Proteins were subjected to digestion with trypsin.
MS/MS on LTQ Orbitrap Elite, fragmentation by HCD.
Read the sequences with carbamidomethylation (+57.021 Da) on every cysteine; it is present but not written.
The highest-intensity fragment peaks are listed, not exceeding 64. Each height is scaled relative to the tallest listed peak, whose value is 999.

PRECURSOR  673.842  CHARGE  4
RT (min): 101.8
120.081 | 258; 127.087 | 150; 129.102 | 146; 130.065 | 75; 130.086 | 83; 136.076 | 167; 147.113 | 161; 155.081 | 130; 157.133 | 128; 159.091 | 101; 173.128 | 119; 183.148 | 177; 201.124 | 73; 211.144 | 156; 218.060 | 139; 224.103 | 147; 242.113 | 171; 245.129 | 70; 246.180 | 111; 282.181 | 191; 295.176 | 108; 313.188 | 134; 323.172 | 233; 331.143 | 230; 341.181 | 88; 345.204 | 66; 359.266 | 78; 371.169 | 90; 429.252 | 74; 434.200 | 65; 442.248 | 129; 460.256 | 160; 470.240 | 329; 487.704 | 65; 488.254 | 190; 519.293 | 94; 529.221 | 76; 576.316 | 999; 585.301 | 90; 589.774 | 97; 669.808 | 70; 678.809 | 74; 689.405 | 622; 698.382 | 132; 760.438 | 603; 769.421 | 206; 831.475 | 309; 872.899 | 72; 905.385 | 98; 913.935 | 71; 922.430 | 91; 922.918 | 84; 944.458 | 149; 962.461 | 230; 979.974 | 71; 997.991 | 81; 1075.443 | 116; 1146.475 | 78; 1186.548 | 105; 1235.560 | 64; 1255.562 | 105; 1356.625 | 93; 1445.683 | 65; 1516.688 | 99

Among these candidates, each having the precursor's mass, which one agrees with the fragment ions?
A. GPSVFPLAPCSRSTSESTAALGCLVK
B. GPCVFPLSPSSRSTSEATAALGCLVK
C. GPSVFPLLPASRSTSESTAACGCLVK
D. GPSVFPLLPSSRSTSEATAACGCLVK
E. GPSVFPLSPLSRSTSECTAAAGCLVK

Candidate A. Match counts for b and y ions: 19 for A, 10 for B, 12 for C, 12 for D and 12 for E.

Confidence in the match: 0.99
Peaks accounted for: 147.113 is y1, 246.180 is y2, 359.266 is y3, 519.293 is y4, 576.316 is y5, 689.405 is y6, 345.204 is y6^2, 760.438 is y7, 831.475 is y8, 913.935 is y17^2, 962.461 is y18^2, 997.991 is y19^2, 155.081 is b2, 242.113 is b3, 341.181 is b4, 488.254 is b5, 585.301 is b6, 698.382 is b7, 769.421 is b8, 129.102 is y1-H2O, 130.086 is y1-NH3, 224.103 is b3-H2O, 323.172 is b4-H2O, 470.240 is b5-H2O, 922.430 is b18-H2O^2, 922.918 is b18-NH3^2, 127.087 is a2, 313.188 is a4, 460.256 is a5, 183.148 is internal PL-CO, 211.144 is internal PL, 218.060 is internal GC, 245.129 is internal FP, 282.181 is internal PLA, 331.143 is internal LGC, 429.252 is internal FPLA, 120.081 is imm(F)